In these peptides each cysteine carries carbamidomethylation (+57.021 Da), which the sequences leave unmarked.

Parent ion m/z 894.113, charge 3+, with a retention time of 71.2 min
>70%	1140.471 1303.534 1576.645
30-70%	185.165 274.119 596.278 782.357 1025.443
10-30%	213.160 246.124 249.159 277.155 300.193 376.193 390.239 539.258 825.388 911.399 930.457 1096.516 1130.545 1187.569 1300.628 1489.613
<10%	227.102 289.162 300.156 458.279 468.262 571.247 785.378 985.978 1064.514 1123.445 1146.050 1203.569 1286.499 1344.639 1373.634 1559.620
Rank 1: IYLVGM[Oxidation]QPLPDHPGGAAELVCEAAR, very likely
PTMs: oxidation on M6; Elemental formula: C117H186N32O36S2; Organism: Ectocarpus siliculosus; Order taken from the database: I1-Y2, G5-Q7, P8-L9, P10-H12, G14-R25
Labelled peaks: 277.16: b2; 930.46: y18++; 1096.52: y21++; 249.16: a2; 1300.63: y13; 390.24: b3; 825.39: y16++; 985.98: y19-NH3++; 1146.05: y22++; 1064.51: y21-CH4SO++; 1203.57: y12
Likely also present: LVSWYDNEWGYSNR (2+), giving 213.16: b2; 289.16: y2; 300.19: b3; 376.19: y3; 539.26: y4; 596.28: y5; 782.36: y6; 911.40: y7; 1025.44: y8; 1140.47: y9; 1303.53: y10; 1489.61: y11; 1576.65: y12

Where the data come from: The sample analysed here came from Ectocarpus siliculosus. Histones acid-extracted from isolated nuclei, TCA-precipitated, separated on 14% SDS-PAGE; bands excised and digested with trypsin/LysC (or chymotrypsin, ArgC, elastase); nanoLC-MS/MS on Q Exactive HF-X or TripleTOF 6600, Mascot search. Recorded for this sample: strain: Ec32; material: histones from isolated nuclei; extract: acid-extracted histones, SDS-PAGE gel band, protease digest. Protein cleavage by trypsin. Data were collected with HCD fragmentation on Q Exactive HF-X.